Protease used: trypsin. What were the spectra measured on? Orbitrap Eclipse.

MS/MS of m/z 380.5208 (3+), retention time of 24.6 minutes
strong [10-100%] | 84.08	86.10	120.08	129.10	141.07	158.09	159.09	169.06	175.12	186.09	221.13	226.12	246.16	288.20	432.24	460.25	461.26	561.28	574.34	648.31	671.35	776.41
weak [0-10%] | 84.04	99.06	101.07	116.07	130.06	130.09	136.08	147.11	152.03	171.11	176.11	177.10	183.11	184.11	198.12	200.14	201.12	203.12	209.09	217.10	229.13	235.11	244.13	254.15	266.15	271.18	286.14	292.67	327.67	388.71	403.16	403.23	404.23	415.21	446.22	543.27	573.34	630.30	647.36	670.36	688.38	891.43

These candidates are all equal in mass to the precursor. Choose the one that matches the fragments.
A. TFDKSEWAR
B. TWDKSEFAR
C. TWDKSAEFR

TFDKSEWAR (A).

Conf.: very high
Ion assignments:
175.12: y1+
246.16: y2+
432.24: y3+
561.28: y4+
648.31: y5+
776.41: y6+
388.71: y6++
891.43: y7+
446.22: y7++
158.09: y1-NH3+
229.13: y2-NH3+
415.21: y3-NH3+
543.27: y4-H2O+
630.30: y5-H2O+
221.13: a2+
403.16: internal SEW
84.04: immonium E-H2O
84.08: immonium K-NH3
120.08: immonium F
159.09: immonium W